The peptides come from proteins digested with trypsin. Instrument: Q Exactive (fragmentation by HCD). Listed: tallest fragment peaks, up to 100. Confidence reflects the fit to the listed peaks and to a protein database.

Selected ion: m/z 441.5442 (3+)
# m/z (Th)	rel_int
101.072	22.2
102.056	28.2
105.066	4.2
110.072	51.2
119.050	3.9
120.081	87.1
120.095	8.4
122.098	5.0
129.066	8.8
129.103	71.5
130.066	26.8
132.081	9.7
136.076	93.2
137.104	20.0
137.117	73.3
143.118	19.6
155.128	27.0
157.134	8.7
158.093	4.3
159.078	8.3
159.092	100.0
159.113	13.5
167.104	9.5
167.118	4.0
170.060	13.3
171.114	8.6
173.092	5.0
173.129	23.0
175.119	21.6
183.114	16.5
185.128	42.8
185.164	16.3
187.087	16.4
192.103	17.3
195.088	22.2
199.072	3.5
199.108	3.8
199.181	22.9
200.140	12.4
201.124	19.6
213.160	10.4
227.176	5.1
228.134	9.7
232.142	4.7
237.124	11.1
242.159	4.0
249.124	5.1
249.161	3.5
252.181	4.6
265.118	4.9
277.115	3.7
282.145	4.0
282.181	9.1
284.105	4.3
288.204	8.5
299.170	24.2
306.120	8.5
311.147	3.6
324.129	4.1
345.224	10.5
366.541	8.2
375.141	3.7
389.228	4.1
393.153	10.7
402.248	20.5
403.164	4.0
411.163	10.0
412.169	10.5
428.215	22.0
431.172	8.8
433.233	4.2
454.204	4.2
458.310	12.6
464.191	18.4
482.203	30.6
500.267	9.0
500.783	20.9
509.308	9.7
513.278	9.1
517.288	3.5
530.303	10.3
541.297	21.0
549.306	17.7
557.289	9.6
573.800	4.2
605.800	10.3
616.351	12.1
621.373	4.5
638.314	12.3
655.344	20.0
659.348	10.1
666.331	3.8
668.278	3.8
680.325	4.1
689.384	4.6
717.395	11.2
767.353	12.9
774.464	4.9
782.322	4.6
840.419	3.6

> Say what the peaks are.
* 185.13 = y1
* 299.17 = y2
* 428.22 = y3
* 541.30 = y4
* 655.34 = y5
* 195.09 = b2
* 324.13 = b3
* 411.16 = b4
* 482.20 = b5
* 668.28 = b6
* 782.32 = b7
* 167.12 = y1-18
* 282.15 = y2-17
* 638.31 = y5-17
* 306.12 = b3-18
* 393.15 = b4-18
* 464.19 = b5-18
* 454.20 = a5
* 102.06 = imm E
* 110.07 = imm H
* 159.09 = imm W

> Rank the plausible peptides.
* HGESAWNLENR[Label:13C(6)15N(4)] | very high, 99%

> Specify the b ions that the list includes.
b2, b3, b4, b5, b6 and b7.

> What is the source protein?
Phosphoglycerate mutase 1 (PGAM1, P18669, Homo sapiens), residues 11 to 21.

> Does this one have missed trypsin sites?
None present.